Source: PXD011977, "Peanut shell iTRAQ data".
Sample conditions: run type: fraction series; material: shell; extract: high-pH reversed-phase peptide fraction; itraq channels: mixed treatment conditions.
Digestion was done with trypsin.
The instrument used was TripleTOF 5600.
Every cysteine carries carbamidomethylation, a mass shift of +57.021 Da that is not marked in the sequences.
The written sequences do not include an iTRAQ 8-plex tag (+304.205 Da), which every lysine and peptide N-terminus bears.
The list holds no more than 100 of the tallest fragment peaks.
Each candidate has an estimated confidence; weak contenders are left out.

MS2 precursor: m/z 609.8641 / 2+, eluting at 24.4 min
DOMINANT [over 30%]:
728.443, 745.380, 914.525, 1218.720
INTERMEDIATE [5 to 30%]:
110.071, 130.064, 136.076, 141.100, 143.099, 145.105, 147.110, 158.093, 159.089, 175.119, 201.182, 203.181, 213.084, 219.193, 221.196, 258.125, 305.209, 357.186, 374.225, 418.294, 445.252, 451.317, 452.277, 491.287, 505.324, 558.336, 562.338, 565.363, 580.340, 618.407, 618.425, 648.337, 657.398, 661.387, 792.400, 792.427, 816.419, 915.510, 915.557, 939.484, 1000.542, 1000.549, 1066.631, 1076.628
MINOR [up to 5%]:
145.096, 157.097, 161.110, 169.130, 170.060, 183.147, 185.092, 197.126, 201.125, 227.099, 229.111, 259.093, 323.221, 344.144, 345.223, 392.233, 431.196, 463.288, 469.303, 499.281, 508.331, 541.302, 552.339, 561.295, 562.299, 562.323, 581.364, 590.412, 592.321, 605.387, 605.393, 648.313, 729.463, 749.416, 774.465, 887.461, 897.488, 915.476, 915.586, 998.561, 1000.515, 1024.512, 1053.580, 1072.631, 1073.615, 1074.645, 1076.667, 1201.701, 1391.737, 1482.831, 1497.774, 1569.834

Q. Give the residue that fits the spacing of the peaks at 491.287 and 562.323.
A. The interval measures 71.036 and matches alanine (A), residue mass 71.037.

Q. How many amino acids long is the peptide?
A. Residues: 8.

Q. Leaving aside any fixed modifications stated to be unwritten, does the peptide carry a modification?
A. No, there is none to report.

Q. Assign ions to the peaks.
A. {"158.093": "y(1)-17", "175.119": "y(1)", "305.209": "tag ion", "357.186": "y(3)-17", "445.252": "y(4)", "463.288": "a(1)", "491.287": "b(1)", "541.302": "y(5)-17", "558.336": "y(5)", "562.323": "b(2)", "657.398": "y(6)", "661.387": "b(3)", "728.443": "y(7)", "1218.720": "precursor"}

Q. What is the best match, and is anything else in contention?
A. WAVLAAQR [confident, 99%]

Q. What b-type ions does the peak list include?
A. b1, b2 and b3.

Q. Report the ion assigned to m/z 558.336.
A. The identity of the m/z 558.336 peak is y(5): the last 5 residues (LAAQR), charge 1+.

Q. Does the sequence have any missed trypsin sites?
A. Zero.